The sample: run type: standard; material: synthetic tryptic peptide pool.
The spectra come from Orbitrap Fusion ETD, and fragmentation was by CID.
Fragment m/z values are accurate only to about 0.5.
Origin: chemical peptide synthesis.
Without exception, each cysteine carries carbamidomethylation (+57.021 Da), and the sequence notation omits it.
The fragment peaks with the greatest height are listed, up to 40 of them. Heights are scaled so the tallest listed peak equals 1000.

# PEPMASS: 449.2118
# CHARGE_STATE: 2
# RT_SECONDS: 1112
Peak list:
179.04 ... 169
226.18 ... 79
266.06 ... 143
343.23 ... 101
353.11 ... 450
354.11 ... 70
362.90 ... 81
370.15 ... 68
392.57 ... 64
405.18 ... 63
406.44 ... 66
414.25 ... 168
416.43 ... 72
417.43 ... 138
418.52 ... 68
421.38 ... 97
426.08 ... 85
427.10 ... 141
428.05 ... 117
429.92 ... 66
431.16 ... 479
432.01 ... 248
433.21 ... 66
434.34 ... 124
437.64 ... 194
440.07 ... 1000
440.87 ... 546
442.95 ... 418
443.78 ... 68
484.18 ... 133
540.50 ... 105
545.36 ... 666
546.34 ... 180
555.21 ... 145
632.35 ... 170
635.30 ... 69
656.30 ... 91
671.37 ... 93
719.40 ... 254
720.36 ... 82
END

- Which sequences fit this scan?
  KLTAMSSC (prob. 99%)

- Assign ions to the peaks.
  y1 at 179.04, y2 at 266.06, b3 at 343.23, y3 at 353.11, y3 iso1 at 354.11, b4 at 414.25, parent-H2O++ at 440.07, y4 at 484.18, b5 at 545.36, b5 iso1 at 546.34, y5 at 555.21, b6 at 632.35, y6 at 656.30, b7 at 719.40, b7 iso1 at 720.36

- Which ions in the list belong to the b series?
  b3, b4, b5, b6 and b7.

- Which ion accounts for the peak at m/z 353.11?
  That peak, m/z 353.11, is y3: the last 3 residues (SSC), charge 1+.

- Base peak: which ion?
  You are looking at parent-H2O++ at m/z 440.07, which corresponds to the whole peptide after loss of water.

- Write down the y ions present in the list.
  y1, y2, y3, y4, y5 and y6.